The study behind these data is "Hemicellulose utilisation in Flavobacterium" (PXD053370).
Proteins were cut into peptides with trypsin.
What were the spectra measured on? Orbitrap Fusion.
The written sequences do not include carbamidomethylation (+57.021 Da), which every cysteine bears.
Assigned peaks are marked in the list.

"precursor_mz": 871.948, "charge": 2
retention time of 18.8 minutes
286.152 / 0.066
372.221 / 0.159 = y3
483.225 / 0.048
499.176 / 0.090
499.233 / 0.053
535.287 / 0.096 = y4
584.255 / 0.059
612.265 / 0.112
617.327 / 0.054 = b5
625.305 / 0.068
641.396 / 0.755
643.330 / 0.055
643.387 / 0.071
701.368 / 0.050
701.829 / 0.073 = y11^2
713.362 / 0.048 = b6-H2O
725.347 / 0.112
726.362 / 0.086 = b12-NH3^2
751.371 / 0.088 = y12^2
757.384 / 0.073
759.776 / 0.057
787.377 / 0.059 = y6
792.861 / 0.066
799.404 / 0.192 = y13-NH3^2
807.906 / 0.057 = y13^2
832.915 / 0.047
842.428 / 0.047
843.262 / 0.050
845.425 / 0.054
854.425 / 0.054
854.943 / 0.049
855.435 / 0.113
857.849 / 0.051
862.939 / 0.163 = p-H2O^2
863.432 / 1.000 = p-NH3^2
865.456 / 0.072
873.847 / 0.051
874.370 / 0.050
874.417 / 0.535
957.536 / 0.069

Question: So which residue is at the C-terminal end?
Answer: Lysine (K)

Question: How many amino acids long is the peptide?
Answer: It has 14 residues.

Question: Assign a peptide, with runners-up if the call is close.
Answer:
1) QLVFENPKHDYPQK: secure, 99%

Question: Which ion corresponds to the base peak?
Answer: m/z 863.432 is p-NH3^2: the whole peptide after loss of ammonia.